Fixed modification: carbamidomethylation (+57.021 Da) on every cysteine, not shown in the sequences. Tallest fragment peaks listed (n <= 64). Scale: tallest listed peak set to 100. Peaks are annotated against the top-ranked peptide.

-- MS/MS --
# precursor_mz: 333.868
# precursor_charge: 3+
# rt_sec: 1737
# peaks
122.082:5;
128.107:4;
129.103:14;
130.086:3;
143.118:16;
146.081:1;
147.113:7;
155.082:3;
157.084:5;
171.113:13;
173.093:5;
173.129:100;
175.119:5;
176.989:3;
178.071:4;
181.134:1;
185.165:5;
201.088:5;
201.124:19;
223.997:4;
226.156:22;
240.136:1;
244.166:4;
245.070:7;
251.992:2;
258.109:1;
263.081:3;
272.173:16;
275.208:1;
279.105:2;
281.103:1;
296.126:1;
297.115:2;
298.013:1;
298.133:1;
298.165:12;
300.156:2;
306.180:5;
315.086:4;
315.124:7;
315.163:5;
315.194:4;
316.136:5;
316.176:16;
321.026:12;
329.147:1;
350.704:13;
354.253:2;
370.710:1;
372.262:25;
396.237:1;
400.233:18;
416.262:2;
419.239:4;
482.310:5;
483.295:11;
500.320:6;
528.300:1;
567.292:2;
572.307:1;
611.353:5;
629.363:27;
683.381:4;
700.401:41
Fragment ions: 129.103 y1-18 | 130.086 y1-17 | 143.118 VA-28 internal | 147.113 y1 | 171.113 VA internal | 173.093 AE-28 internal | 173.129 a2 | 201.088 AE internal | 201.124 b2 | 226.156 PK internal | 258.109 EQ internal | 275.208 y2 | 300.156 VAE internal | 306.180 y5-18^2+ | 329.147 AEQ internal | 350.704 y6^2+ | 354.253 y3-18 | 372.262 y3 | 482.310 y4-18 | 483.295 y4-17 | 500.320 y4 | 611.353 y5-18 | 629.363 y5 | 683.381 y6-17 | 700.401 y6
Ranked matches:
1) SLVAEQPKK - 99%
Mods: none
Elemental formula: C44H78N12O14
Matched intensity: 66%
Observed mass: 998.582 Da

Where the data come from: Taxonomy: Homo sapiens. Peptides were fragmented with HCD.